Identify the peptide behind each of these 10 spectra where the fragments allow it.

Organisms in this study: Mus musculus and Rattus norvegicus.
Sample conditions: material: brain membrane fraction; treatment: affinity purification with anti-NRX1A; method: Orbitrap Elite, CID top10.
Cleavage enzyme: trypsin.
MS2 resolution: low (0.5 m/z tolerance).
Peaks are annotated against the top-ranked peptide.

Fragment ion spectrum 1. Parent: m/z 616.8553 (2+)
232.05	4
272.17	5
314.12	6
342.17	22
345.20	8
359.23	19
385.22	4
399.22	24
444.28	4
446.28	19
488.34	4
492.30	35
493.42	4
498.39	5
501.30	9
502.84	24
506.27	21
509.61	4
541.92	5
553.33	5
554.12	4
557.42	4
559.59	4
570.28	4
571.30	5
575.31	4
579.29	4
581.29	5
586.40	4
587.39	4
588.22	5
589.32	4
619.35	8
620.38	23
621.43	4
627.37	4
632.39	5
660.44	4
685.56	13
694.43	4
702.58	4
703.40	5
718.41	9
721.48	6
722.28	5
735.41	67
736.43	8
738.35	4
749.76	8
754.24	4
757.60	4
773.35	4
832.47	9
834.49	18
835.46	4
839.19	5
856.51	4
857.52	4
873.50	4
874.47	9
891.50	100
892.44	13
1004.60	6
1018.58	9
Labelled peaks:
232.05 y2
314.12 a3
342.17 b3
345.20 y3
359.23 y6-H2O 2+
399.22 b4
446.28 y8 2+
492.30 y4
493.42 y4 13C
498.39 b5
501.30 b9 2+
502.84 y9 2+
620.38 y5
621.43 y5 13C
718.41 y6-NH3
735.41 y6
736.43 y6 13C
834.49 y7
835.46 y7 13C
873.50 y8-H2O
874.47 y8-NH3
891.50 y8
892.44 y8 13C
1004.60 y9
Peptide matches: {"[+27.9949]-SLIGVDKFLGR": 0.90}
Modified residues: formylation on the N-terminus
Precursor error: +2.9 ppm

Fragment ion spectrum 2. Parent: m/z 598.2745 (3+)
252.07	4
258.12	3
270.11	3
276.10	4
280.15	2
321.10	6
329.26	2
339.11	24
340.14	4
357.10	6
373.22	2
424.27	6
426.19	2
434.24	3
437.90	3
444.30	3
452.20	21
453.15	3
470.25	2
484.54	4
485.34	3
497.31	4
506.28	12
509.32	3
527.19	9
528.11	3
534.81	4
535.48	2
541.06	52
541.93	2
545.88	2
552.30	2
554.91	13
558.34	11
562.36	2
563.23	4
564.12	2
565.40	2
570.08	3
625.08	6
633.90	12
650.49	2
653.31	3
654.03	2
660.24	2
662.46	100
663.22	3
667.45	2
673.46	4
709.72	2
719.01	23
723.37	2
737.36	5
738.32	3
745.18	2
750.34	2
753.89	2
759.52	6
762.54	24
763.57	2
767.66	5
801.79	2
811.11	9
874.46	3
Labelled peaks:
252.07 b3-H2O
258.12 y2-H2O
270.11 b3
276.10 y2
339.11 b4-H2O
357.10 b4
452.20 b5-H2O
453.15 b5-H2O 13C
506.28 y9 2+
527.19 b6
528.11 b6 13C
541.06 y16 3+
554.91 y10 2+
563.23 y5
633.90 y12 2+
662.46 y13 2+
719.01 y14 2+
737.36 y7
738.32 y7 13C
762.54 y15 2+
811.11 y16 2+
874.46 y8
Peptide matches: {"[+27.9949]-GSPSLGASPHHSSTGEEK": 0.90}
Modified residues: formylation on the N-terminus
Precursor error: -0.4 ppm

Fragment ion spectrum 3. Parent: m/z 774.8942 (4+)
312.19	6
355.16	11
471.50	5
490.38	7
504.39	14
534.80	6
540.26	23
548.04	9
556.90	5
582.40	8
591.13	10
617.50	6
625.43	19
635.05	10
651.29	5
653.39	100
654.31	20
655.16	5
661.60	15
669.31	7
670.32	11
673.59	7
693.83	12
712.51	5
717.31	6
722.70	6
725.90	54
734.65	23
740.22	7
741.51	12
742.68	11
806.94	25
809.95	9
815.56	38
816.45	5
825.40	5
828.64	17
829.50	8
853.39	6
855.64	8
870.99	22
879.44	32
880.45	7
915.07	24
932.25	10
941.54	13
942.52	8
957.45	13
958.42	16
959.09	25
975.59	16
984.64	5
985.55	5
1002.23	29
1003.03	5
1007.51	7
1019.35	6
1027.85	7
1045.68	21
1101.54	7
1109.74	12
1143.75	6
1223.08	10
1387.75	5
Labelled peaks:
471.50 y9 2+
504.39 b9 2+
540.26 b5
548.04 b10 2+
635.05 b12 2+
653.39 b6
654.31 b6 13C
670.32 b13 2+
693.83 y14 2+
741.51 y7
815.56 y16 2+
879.44 b8 or y17 2+
915.07 y18 2+
941.54 y9
942.52 y9 13C
957.45 y28 3+
958.42 y19 2+
1002.23 y20 2+
1007.51 b9
1045.68 y21 2+
1109.74 y22 2+
1143.75 y11
1223.08 y24 2+
Peptide matches: {"ARPSQLPEQSSSAQQN[+0.9840]GSVSDISPVQAAKK": 0.90, "ARPSQLPEQSSSAQQ[+0.9840]NGSVSDISPVQAAKK": 0.05}
Modified residues: deamidation on N16
Precursor error: -0.2 ppm

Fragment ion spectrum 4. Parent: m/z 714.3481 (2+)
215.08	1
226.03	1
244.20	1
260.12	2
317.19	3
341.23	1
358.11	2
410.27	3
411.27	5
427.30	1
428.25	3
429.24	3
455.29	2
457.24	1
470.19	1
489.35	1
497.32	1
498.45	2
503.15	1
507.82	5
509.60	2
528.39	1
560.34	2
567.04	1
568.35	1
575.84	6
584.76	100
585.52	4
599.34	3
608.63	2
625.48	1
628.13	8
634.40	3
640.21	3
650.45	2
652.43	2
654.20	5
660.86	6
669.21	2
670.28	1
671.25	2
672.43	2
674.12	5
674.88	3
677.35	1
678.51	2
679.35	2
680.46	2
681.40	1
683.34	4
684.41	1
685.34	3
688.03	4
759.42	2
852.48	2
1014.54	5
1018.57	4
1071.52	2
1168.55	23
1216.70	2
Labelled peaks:
260.12 b2
317.19 y3
507.82 y11 2+
560.34 y6
584.76 y13 2+
669.21 b7
759.42 y8
1014.54 y11
1168.55 y13
Peptide matches: {"[+57.0215]-TTPGPGTAQAGDAAR": 0.70}

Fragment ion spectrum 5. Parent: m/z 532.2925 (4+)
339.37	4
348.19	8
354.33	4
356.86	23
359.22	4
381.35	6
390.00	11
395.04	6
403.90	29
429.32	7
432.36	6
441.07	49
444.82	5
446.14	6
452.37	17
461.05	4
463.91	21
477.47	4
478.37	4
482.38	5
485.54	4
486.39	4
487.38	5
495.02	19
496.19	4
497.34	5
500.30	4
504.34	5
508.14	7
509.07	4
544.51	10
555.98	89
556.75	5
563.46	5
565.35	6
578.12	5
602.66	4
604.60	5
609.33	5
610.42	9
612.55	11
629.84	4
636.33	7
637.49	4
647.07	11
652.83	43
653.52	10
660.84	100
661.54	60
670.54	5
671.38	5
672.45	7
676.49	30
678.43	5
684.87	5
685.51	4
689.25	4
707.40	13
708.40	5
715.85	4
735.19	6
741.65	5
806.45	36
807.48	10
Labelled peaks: no ion series assigned
Peptide matches: unidentified

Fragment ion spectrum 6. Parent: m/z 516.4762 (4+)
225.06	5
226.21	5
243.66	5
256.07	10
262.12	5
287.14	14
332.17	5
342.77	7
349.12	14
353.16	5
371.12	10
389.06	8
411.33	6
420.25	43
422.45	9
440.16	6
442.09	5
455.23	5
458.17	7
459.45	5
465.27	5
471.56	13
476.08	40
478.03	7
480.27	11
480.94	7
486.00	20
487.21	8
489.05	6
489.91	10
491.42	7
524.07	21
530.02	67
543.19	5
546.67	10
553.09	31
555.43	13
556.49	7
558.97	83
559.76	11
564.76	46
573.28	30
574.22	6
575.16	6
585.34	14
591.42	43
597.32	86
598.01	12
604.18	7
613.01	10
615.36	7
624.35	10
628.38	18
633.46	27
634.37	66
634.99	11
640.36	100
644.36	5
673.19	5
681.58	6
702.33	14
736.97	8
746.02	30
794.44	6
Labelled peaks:
256.07 b3-H2O
262.12 y2
287.14 y5 2+ or b6 2+
332.17 y3-NH3
349.12 y3
389.06 b4
420.25 y7 2+
458.17 b5-H2O
476.08 b5
530.02 y14 3+
555.43 b11 2+
558.97 y15 3+
564.76 y10 2+
573.28 y5
574.22 y5 13C
597.32 y16 3+
613.01 b12 2+
624.35 y11-H2O 2+ or b18-H2O 3+
633.46 y11 2+
640.36 y17 3+
702.33 y6
736.97 b14-H2O 2+ or y13-H2O 2+
746.02 y13 2+ or b14 2+
794.44 y14 2+
Peptide matches: {"GSEDSPPKHSSN[+0.9840]HESHSSR": 0.95}
Modified residues: deamidation on N12
Precursor error: +1.0 ppm

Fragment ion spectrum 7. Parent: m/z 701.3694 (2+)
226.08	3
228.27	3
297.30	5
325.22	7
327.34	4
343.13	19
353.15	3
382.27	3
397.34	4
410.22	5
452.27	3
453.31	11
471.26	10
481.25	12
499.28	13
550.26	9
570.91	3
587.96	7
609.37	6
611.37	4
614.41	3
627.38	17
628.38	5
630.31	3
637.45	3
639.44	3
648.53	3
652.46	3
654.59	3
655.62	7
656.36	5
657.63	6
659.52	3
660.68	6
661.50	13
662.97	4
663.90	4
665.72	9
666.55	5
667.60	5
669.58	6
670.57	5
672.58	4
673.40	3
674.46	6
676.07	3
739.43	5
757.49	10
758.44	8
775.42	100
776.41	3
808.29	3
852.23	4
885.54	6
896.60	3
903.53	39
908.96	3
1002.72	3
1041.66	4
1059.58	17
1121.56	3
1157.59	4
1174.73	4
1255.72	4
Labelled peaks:
228.27 b2
325.22 b3-H2O
343.13 b3
382.27 b4-H2O
452.27 y8 2+
471.26 a5
481.25 b5-H2O
499.28 b5
550.26 y5
587.96 y11 2+
609.37 b6-H2O
627.38 b6
628.38 b6 13C
757.49 y7-H2O
775.42 y7
776.41 y7 13C
885.54 y8-H2O
903.53 y8
1002.72 y9
1041.66 y10-H2O
1059.58 y10
1157.59 y11-NH3
1174.73 y11
1255.72 b12
Peptide matches: {"[+27.9949]-KADGVKPQTNSTK": 0.65, "K[+27.9949]ADGVKPQTNSTK": 0.05}

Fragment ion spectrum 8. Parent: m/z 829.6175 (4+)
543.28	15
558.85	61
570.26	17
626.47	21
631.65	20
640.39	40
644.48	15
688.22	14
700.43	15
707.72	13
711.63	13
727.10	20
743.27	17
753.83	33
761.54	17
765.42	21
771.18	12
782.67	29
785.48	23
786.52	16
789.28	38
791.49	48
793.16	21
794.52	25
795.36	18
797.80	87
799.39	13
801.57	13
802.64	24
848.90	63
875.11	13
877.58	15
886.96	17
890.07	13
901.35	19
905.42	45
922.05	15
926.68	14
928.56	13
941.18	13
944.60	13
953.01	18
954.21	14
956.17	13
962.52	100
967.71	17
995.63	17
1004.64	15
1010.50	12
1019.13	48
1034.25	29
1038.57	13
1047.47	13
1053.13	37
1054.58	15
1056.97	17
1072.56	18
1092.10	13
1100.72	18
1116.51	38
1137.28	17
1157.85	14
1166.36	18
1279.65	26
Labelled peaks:
558.85 b9 2+
570.26 b5-H2O
640.39 b10 2+
753.83 b12 2+
761.54 y5
791.49 y13 2+
848.90 y14 2+
905.42 y15 2+
962.52 y16 2+
1019.13 y17 2+
1053.13 y25 3+
1100.72 y18 2+
1116.51 b9
1279.65 b10
Peptide matches: {"TGD[+57.0215]QEERQDYINLDESEAAAFDDEWRR": 0.20, "TGDQE[+57.0215]ERQDYINLDESEAAAFDDEWRR": 0.15, "TGDQEERQD[+57.0215]YINLDESEAAAFDDEWRR": 0.10, "TGDQEE[+57.0215]RQDYINLDESEAAAFDDEWRR": 0.10}

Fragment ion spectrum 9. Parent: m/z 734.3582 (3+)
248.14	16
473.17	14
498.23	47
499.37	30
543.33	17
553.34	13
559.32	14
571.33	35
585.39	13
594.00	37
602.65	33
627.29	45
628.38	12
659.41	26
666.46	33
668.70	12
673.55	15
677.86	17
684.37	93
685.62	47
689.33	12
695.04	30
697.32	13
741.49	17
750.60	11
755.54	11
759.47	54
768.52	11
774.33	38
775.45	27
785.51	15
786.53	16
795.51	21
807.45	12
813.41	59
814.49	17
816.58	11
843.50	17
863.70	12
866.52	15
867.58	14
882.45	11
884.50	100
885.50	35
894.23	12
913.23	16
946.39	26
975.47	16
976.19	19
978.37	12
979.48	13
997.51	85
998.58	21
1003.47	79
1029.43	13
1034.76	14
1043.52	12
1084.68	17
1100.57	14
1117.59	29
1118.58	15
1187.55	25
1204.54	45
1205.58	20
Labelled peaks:
248.14 y2
498.23 y4
553.34 b5-H2O
559.32 y9 2+
571.33 b5
602.65 y10 2+
627.29 y5
659.41 y11 2+
684.37 b6
695.04 y12 2+
759.47 y13 2+
774.33 y6
795.51 b7-H2O
813.41 b7
814.49 b7 13C
843.50 b15-H2O 2+
866.52 b8-H2O
884.50 b8
885.50 b8 13C
946.39 y7
997.51 b9
998.58 b9 13C
1003.47 y8
1084.68 b10
1117.59 y9
1118.58 y9 13C
1204.54 y10
1205.58 y10 13C
Peptide matches: {"VTEQLIEAISNGD[+57.0215]FESYTK": 0.70}

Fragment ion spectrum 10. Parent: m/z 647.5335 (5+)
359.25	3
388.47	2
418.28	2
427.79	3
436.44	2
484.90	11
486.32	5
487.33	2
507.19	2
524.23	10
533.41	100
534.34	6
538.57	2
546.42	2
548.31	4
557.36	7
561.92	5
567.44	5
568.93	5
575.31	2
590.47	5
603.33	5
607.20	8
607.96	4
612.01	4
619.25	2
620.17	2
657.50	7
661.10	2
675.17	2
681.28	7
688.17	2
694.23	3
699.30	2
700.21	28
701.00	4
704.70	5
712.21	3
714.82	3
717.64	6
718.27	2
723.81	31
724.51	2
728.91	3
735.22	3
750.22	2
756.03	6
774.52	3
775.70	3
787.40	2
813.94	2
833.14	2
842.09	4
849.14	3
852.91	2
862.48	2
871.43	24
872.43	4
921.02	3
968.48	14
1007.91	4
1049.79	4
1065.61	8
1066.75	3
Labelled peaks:
484.90 y9 2+
486.32 y4
533.41 y10 2+
557.36 y5
700.21 b22 3+ or y6-NH3
723.81 b23 3+
871.43 y8
872.43 y8 13C
968.48 y9
1065.61 y10
1066.75 y10 13C
Peptide matches: {"[+57.0215]-GPSSSATLPRPPHHAPPGPAAGAPPPGC[+57.0215]ATLPR": 0.20, "GPSSSATLPRPPH[+57.0215]HAPPGPAAGAPPPGC[+57.0215]ATLPR": 0.10, "GPSSSATLPRPPHH[+57.0215]APPGPAAGAPPPGC[+57.0215]ATLPR": 0.10}